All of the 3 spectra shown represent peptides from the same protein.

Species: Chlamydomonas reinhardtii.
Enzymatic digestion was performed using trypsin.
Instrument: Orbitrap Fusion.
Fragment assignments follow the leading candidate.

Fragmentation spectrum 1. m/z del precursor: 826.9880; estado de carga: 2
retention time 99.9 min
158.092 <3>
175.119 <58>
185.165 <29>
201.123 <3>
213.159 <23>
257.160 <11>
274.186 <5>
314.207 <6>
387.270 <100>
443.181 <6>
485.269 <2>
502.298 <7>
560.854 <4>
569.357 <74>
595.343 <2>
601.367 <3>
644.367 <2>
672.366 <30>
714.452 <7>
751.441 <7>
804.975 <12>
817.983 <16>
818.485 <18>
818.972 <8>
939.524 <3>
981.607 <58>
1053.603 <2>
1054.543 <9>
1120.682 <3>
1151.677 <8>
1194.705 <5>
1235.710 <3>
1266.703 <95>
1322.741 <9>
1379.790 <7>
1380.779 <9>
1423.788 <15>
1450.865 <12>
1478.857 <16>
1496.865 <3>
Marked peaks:
ion	m/z
y(1)-NH3+	158.09
y(1)+	175.12
a(2)+	185.17
VT internal	201.12
b(2)+	213.16
y(2)-NH3+	257.16
y(2)+	274.19
b(3)+	314.21
y(3)+	387.27
y(4)-NH3+	485.27
y(4)+	502.30
y(10)++	569.36
PGLLVD internal	595.34
y(5)+	601.37
a(6)+	644.37
b(6)+	672.37
y(6)+	714.45
p-H2O++	817.98
p-H2O++ 13C	818.49
b(9)+	939.52
y(9)+	981.61
y(10)-NH3+	1120.68
b(11)+	1151.68
y(11)-NH3+	1235.71
b(12)+	1266.70
y(12)-NH3+	1322.74
b(13)+	1379.79
y(13)-NH3+	1423.79
a(14)+	1450.87
b(14)+	1478.86
Leading candidate: IVTSDRPGLLVDIVR
Confidence: 0.99

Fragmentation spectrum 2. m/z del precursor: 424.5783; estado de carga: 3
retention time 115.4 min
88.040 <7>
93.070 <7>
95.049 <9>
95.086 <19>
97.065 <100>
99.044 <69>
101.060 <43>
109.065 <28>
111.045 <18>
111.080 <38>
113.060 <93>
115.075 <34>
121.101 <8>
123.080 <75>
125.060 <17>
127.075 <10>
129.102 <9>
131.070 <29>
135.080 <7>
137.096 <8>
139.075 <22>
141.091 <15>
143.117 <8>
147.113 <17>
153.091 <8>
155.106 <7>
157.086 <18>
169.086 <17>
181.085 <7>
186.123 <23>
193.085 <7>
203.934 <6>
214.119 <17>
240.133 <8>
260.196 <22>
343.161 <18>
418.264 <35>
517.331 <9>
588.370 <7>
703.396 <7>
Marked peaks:
ion	m/z
immonium D	88.04
y(1)-H2O+	129.10
y(1)+	147.11
a(2)+	186.12
b(2)+	214.12
y(2)+	260.20
b(3)+	343.16
y(4)+	418.26
y(5)+	517.33
y(6)+	588.37
y(7)+	703.40
Leading candidate: NVELLDAVSALK
Confidence: 0.99

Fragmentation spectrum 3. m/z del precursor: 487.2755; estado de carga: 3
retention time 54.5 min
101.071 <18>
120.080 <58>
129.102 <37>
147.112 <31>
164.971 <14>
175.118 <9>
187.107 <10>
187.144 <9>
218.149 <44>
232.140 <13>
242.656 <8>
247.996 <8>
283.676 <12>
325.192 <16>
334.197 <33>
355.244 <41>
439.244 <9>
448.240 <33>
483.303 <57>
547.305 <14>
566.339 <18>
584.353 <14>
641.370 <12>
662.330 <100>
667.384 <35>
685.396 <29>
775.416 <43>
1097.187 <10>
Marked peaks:
ion	m/z
immonium Q	101.07
b(2)-NH3++	120.08
y(1)-H2O+	129.10
y(1)+	147.11
y(2)+	218.15
b(5)-H2O++	283.68
b(6)-H2O++	334.20
b(3)+	355.24
y(4)+	448.24
b(4)+	483.30
y(5)+	547.31
b(5)-H2O+	566.34
b(5)+	584.35
y(6)+	662.33
b(6)-H2O+	667.38
b(6)+	685.40
y(7)+	775.42
Leading candidate: RVVQTTIDVTEAK
Confidence: 0.99

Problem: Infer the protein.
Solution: Uncharacterized protein (CHLRE_01g061077v5, A8JCS8).

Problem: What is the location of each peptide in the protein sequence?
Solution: NVELLDAVSALK (90-101), RVVQTTIDVTEAK (177-189), IVTSDRPGLLVDIVR (198-212).

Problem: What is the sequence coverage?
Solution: Covered residues: 40/273 (15%).